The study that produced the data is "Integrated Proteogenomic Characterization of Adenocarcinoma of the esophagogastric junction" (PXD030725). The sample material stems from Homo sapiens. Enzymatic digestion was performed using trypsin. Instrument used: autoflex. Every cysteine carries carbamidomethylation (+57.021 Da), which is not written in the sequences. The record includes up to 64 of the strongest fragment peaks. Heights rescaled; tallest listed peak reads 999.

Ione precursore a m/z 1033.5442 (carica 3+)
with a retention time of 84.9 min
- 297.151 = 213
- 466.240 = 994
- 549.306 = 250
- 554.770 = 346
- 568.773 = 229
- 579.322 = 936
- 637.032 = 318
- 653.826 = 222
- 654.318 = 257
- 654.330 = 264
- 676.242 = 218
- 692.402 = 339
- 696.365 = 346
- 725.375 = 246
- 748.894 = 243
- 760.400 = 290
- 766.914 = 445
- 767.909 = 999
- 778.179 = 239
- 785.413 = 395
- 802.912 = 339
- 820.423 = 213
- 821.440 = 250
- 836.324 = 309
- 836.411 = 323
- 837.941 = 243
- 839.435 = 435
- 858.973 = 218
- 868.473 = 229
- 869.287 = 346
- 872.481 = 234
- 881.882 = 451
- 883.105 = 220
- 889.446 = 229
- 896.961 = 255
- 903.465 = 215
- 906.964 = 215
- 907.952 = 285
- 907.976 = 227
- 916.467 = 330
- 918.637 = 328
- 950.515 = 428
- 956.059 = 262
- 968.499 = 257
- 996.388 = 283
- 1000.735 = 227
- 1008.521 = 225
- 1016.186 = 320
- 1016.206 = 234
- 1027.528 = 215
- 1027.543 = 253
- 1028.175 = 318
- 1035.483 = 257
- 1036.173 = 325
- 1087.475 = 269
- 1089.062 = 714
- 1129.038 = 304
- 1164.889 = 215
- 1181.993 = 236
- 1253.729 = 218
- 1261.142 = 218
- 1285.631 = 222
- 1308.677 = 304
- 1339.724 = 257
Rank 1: ALTHCPPSSIELLLAASSSLQTEILYQR
Certainty: 70%
Runners-up: PVSEQIVSFYRVNEVQRFEYSRPIR (10%)
The fragments do not clearly separate these candidates.
Neutral mass: 3097.611 Da
Ion assignments, assuming the first:
466.240 y3 +YQR
579.322 y4 +L
692.402 y5 +I
821.440 y6 +E
653.826 b12²⁺
766.914 b14²⁺ +LL
837.941 b16²⁺ +AA
968.499 b19²⁺ +SSS
1089.062 b21²⁺ +LQ
1308.677 b25-NH3²⁺
1027.543 parent-H2O³⁺
654.330 b12²⁺+i